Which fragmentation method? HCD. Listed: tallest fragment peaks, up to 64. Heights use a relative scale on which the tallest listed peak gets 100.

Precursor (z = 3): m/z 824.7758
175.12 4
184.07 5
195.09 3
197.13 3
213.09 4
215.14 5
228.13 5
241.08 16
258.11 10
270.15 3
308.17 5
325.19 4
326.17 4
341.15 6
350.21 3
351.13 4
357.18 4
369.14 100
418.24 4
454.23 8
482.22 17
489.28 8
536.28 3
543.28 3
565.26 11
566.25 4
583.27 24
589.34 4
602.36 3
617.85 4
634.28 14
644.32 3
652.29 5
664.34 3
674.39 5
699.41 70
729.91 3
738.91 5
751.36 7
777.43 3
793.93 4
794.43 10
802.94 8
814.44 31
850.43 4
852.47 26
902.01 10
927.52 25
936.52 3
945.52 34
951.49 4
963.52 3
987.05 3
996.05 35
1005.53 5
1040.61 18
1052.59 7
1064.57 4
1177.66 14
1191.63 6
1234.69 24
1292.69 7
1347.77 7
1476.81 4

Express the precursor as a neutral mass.
(m/z − 1.00728) × 3 = 2471.306 Da.

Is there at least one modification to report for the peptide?
Yes, record cyclisation to pyroglutamate on the N-terminus.

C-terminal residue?
Arginine, R.

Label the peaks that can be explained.
ion	m/z
y1	175.12
y4	418.24
y5	489.28
y6	602.36
y7	699.41
y7^2	350.21
y8	814.44
y9	927.52
y10	1040.61
y11	1177.66
y11^2	589.34
y12	1234.69
y12^2	617.85
y13	1347.77
y13^2	674.39
y14	1476.81
y14^2	738.91
y15^2	802.94
y16^2	852.47
y17^2	902.01
y18^2	945.52
y19^2	996.05
y20^2	1052.59
b2	241.08
b3	369.14
b4	482.22
b5	583.27
y14-H2O^2	729.91
y15-H2O^2	793.93
y15-NH3^2	794.43
y18-H2O^2	936.52
y19-H2O^2	987.05
b3-H2O	351.13
b5-H2O	565.26
b6-H2O	652.29
b7-H2O	751.36
b8-H2O	850.43
a2	213.09
a3	341.15
a4	454.23
internal-LT-H2O	197.13
internal-LT	215.14
internal-VQ	228.13
internal-EQ	258.11
internal-IGH	308.17
internal-IDP	326.17
internal-VQE	357.18

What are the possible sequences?
  [Gln->pyro-Glu]-QEQLTSVVQEIGHLIDPIATAAR (prob. 99%)

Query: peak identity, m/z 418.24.
The peak at m/z 418.24 comes from y4, that is, the last 4 residues (TAAR), charge 1+.

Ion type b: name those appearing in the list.
b2, b3, b4 and b5.